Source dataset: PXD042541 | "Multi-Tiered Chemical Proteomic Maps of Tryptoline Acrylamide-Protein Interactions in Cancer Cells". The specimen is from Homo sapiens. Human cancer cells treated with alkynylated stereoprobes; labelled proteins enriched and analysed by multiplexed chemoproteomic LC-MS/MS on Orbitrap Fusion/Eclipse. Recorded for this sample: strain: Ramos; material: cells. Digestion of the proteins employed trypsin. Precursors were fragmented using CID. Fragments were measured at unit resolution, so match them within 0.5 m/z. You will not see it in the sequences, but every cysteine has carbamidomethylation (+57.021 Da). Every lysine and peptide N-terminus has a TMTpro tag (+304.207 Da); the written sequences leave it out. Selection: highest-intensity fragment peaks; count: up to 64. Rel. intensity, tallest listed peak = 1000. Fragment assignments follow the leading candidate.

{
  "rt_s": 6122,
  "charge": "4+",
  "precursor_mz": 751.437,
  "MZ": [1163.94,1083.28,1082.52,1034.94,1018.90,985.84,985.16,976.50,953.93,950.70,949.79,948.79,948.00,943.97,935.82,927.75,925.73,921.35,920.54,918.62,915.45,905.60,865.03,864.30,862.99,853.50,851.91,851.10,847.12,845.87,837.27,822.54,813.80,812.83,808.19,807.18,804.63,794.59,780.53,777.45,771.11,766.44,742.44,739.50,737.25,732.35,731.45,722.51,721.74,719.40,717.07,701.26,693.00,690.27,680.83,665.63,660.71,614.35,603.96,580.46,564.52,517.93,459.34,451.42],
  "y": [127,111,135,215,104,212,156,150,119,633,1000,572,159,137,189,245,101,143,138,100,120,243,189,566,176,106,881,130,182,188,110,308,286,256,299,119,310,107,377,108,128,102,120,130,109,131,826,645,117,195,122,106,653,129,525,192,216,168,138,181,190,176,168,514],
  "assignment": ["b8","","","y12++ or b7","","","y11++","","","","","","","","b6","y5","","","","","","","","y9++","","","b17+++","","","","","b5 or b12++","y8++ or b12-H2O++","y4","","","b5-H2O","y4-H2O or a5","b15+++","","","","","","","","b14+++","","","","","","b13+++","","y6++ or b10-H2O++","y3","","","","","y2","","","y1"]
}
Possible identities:
1. ITESSLVEITEHKDFTLK (99%)
PTMs: only the fixed ones; Intensity explained: 44%; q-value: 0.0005; From protein: Protein SCAF11 (SCAF11, Q99590); Protein's organism: Homo sapiens; Neutral mass: 3001.719 Da; Stretches of unproven order: I1-L6, T10-K13